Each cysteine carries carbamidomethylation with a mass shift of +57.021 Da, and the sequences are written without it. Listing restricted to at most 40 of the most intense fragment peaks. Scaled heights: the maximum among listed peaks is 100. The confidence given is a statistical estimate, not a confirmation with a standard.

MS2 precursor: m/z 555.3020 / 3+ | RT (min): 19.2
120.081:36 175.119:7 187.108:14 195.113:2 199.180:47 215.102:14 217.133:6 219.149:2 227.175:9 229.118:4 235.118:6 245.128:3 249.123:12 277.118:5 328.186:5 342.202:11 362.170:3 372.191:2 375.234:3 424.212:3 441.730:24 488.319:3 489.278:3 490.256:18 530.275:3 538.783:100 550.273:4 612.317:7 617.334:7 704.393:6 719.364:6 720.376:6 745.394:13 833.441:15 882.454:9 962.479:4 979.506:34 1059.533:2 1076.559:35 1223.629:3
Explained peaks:
| m/z | ion |
|---|---|
| 120.081 | imm. F |
| 175.119 | y1 |
| 187.108 | int DV-CO |
| 195.113 | int PP |
| 199.180 | a2 |
| 215.102 | int DV |
| 217.133 | int FP-CO |
| 227.175 | b2 |
| 229.118 | int ID |
| 235.118 | int PH |
| 245.128 | int FP |
| 328.186 | int IDV |
| 342.202 | b3 |
| 362.170 | int DVF |
| 441.730 | y7++ |
| 489.278 | y4 |
| 490.256 | y8++ |
| 530.275 | y9-NH3++ |
| 538.783 | y9++ |
| 612.317 | y10++ |
| 617.334 | y5 |
| 719.364 | y12++ |
| 745.394 | y6 |
| 882.454 | y7 |
| 962.479 | y8-NH3 |
| 979.506 | y8 |
| 1059.533 | y9-NH3 |
| 1076.559 | y9 |
| 1223.629 | y10 |
Call: IIDVFPPHQQSQVR (0.99)
Mods: none
Calculated monoisotopic mass: 1662.8842 Da
Precursor mass error: -0.0 ppm
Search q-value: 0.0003
Neutral mass: 1662.884 Da

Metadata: The sample: organism: SEM1b microbial consortium (Ruminiclostridium thermocellum, Coprothermobacter proteolyticus, Methanothermobacter thermautotrophicus and others); material: cells from culture; medium: spruce cellulose medium; time: 13 h. Protease used: trypsin. MS/MS on Q Exactive, fragmentation by HCD.